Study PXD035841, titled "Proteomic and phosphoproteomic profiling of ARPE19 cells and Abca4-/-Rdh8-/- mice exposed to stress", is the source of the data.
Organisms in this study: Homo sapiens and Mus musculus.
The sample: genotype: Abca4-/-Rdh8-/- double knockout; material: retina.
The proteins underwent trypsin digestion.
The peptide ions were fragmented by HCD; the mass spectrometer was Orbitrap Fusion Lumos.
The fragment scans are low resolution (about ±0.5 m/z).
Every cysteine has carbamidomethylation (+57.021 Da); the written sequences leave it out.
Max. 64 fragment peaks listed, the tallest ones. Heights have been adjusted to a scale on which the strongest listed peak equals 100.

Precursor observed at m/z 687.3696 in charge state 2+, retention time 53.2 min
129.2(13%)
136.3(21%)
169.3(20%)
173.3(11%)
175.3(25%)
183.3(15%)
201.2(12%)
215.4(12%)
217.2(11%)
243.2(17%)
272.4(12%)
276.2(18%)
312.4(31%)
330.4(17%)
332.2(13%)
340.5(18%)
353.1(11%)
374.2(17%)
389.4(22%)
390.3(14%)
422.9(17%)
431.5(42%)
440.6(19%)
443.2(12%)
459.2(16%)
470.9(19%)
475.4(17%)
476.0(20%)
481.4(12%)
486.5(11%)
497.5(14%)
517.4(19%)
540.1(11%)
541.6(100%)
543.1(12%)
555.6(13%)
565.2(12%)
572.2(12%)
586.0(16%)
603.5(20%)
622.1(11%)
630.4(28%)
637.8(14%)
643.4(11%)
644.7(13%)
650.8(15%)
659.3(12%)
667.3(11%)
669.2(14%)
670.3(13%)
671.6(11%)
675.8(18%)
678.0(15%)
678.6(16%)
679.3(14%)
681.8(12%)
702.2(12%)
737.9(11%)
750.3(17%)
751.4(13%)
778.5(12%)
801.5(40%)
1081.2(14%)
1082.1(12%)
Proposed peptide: ISELEGNLQTLR isolated at M+1 (confidence 0.70); ISELEGN[Deamidated]LQTLR (confidence 0.10)
The extra dalton could be deamidation or an isotope peak.
Peak assignments, assuming the first:
- 801.5: y7
- 312.4: b3-H2O
- 630.4: y5 or y11²⁺
- 175.3: y1
- 389.4: y3
- 517.4: y4
- 330.4: b3
- 183.3: b2-H2O
- 678.0: prec-H2O²⁺
- 572.2: b5
- 201.2: b2
- 443.2: b4
- 173.3: a2